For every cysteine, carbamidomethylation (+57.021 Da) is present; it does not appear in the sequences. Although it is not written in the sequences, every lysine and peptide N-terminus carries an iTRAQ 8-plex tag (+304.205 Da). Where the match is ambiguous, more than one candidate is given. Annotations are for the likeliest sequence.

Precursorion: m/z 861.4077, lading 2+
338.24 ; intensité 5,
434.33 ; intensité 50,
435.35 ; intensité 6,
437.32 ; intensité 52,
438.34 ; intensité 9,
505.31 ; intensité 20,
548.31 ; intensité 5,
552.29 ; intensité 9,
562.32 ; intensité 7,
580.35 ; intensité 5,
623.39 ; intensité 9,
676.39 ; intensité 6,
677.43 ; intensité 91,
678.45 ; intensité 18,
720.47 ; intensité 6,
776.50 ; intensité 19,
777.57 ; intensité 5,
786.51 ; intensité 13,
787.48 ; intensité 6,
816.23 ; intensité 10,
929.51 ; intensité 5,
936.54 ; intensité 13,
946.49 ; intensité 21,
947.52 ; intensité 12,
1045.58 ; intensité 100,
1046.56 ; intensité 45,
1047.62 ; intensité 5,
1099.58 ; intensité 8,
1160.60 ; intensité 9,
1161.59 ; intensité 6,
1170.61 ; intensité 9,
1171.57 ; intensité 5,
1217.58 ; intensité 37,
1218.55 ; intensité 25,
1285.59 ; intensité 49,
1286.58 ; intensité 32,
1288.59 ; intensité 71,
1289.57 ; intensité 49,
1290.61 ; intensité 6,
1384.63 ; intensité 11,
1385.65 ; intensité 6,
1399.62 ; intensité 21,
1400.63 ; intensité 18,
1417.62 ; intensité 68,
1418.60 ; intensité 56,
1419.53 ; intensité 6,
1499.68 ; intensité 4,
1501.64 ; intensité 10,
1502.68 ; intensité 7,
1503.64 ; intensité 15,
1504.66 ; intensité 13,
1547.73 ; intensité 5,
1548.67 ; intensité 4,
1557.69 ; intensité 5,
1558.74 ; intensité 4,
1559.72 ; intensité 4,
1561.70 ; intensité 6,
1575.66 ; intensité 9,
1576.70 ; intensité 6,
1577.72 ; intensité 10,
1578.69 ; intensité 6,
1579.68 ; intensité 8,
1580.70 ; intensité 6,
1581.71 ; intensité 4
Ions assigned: 338.24 y2, 437.32 y3, 552.29 y4, 623.39 y5, 786.51 y6, 946.49 y7, 1045.58 y8, 1160.60 y9, 1217.58 y10, 1288.59 y11, 434.33 b1, 505.31 b2, 562.32 b3, 677.43 b4, 776.50 b5, 936.54 b6, 1099.58 b7, 1170.61 b8, 1285.59 b9, 1384.63 b10, 1547.73 b11, 929.51 y7-NH3, 435.35 b1 M+1, 438.34 y3 M+1, 678.45 b4 M+1, 777.57 b5 M+1, 787.48 y6 M+1, 947.52 y7 M+1, 1046.56 y8 M+1, 1161.59 y9 M+1, 1171.57 b8 M+1, 1218.55 y10 M+1, 1286.58 b9 M+1, 1289.57 y11 M+1, 1385.65 b10 M+1, 1548.67 b11 M+1
Hits:
1. EAGDVCYADVYR (prob. 0.99)
Modified residues: only the fixed ones | Formula: C67[13C]7H112N19[15N]O25S | Monoisotopic mass: 1720.8033 Da | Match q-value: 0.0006 | Neutral mass: 1720.801 Da

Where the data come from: Species: Rattus rattus. Sample conditions: material: INS-1E insulinoma cells; strain: INS-1E. Protease used: trypsin. Peptides were fragmented with CID and the spectra were recorded on LTQ Orbitrap Velos. Fragment masses are of low resolution, good to about 0.5 m/z.